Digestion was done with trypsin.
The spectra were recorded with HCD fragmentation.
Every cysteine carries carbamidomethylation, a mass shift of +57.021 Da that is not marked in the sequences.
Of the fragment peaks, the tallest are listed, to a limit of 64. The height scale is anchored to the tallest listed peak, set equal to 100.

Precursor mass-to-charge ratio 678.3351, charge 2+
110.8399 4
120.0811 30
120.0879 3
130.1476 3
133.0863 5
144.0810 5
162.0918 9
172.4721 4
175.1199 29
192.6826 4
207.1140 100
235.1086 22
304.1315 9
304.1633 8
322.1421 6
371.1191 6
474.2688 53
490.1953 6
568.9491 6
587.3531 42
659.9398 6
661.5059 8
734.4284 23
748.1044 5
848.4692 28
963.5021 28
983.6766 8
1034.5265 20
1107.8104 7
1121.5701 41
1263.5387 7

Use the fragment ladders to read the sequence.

Given a precursor m/z of 678.3351 and a charge of 2+, the neutral mass equals 1354.656 Da.

Here is the y series, read from the C-terminus and starting from water plus a proton (19.018):
y1 175.1199: +156.1021 = R
y2 304.1633: +129.0434 = a gap consistent with E
y4 474.2688: +170.1055 = tentatively A + V, or G + L/I, order unknown
y5 587.3531: +113.0843 = L/I
y6 734.4284: +147.0753 = F
y7 848.4692: +114.0408 = N
y8 963.5021: +115.0329 = D
y9 1034.5265: +71.0244 = A
y10 1121.5701: +87.0436 = S
The whole peptide (MH+) lies 234.09 above the last y ion, matching tentatively A + Y, or F + S, or H + P, order unknown

b-ion ladder, read starting at the N-terminus, from a single proton (1.007):
b2 235.1086: +234.1013 = tentatively A + Y, or F + S, or H + P, order unknown
b3 322.1421: +87.0335 = S

Result: [234.1013]SADNFL[170.1055][129.0434]R, incomplete where a mass is shown. Each L may be isoleucine.

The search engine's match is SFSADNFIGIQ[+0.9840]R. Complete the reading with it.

The gap of 234.1013 is SF, calculated 234.100.
The gap of 170.1055 is GI, calculated 170.106.
The gap of 129.0434 is Q[+0.9840], calculated 129.043.
Total: 1354.652 Da calculated, 1354.656 Da from the precursor.

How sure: 99%
Fragment assignments: 175.1199 is y1+, 304.1633 is y2+, 474.2688 is y4+, 587.3531 is y5+, 734.4284 is y6+, 848.4692 is y7+, 963.5021 is y8+, 1034.5265 is y9+, 1121.5701 is y10+, 235.1086 is b2+, 322.1421 is b3+, 304.1315 is b3-H2O+, 490.1953 is b5-H2O+, 207.1140 is a2+, 120.0811 is Imm-F